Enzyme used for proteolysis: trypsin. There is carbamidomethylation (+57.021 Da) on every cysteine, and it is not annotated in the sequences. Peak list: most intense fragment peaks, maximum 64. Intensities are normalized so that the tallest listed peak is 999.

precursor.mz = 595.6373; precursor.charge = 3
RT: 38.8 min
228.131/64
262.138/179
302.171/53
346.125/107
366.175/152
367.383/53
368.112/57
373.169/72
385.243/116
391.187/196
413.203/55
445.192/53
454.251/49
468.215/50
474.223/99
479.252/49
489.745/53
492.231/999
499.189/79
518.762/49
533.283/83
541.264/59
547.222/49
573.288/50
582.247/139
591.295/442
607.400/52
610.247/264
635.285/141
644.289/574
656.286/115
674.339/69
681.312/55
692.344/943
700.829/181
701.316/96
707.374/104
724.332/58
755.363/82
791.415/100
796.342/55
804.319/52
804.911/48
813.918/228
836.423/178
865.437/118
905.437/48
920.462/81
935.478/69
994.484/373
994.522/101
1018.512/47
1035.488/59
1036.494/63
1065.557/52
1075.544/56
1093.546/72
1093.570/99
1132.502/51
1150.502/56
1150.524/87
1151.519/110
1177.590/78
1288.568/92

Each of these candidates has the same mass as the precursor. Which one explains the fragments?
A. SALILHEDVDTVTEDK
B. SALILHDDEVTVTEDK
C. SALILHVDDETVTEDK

(B)
Matched ions (b and y): 11 for A, 16 for B and 11 for C.

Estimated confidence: 99%
Identified fragments: 262.138 -> y2, 391.187 -> y3, 492.231 -> y4, 591.295 -> y5, 692.344 -> y6, 791.415 -> y7, 920.462 -> y8, 1035.488 -> y9, 1150.502 -> y10, 644.289 -> y11++, 700.829 -> y12++, 813.918 -> y14++, 385.243 -> b4, 865.437 -> b8, 994.484 -> b9, 1093.546 -> b10, 373.169 -> y3-H2O, 474.223 -> y4-H2O, 573.288 -> y5-H2O, 674.339 -> y6-H2O, 1132.502 -> y10-H2O, 635.285 -> y11-H2O++, 804.911 -> y14-H2O++, 1075.544 -> b10-H2O, 1065.557 -> a10, 302.171 -> int(TVT), 346.125 -> int(TED), 366.175 -> int(LHD), 445.192 -> int(DEVT), 1036.494 -> y9 isotope